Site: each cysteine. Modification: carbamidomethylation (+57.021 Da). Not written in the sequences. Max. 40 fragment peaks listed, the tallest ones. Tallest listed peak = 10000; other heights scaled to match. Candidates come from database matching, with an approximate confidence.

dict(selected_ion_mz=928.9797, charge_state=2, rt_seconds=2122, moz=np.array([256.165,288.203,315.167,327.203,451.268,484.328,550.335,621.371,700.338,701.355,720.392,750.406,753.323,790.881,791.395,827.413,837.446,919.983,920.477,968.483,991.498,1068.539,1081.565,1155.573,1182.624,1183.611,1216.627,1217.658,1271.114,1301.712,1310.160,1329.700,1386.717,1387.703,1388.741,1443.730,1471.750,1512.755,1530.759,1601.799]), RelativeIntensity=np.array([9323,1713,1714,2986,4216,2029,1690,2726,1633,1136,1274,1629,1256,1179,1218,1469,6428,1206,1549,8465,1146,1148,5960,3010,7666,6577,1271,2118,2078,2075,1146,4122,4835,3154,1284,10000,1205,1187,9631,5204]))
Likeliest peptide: GVVASGGFTLMSEAVYLR
Confidence: high, 99%
Could also be: none in contention
Elemental formula: C83H133N21O25S
Calculated mass: 1855.9502 Da
Intensity explained: 71%
Bond coverage: 14 of 17
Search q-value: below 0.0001
Organism: Myxococcus xanthus
Order not shown by the fragments: G1-V3, L17-R18
Peak assignments:
256.165 b3
288.203 y2
315.167 int. VASG
327.203 b4
451.268 y3
550.335 y4
621.371 y5
750.406 y6
837.446 y7
919.983 p-H2O++
920.477 p-NH3++
968.483 y8
1081.565 y9
1182.624 y10
1329.700 y11
1386.717 y12
1443.730 y13
1512.755 y14-H2O
1530.759 y14
1601.799 y15

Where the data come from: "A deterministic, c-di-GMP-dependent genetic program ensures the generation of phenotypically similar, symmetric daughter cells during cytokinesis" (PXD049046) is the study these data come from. The sample was sourced from Myxococcus xanthus. The sample: material: cells; treatment: biotin 100 µM and cephalexin 35 µg/ml; time: 4 h; medium: 1% CTT liquid medium; extract: streptavidin enrichment of biotinylated proteins, on-bead tryptic digest. Digestion: trypsin. Which instrument and fragmentation? Orbitrap Exploris 480 and HCD.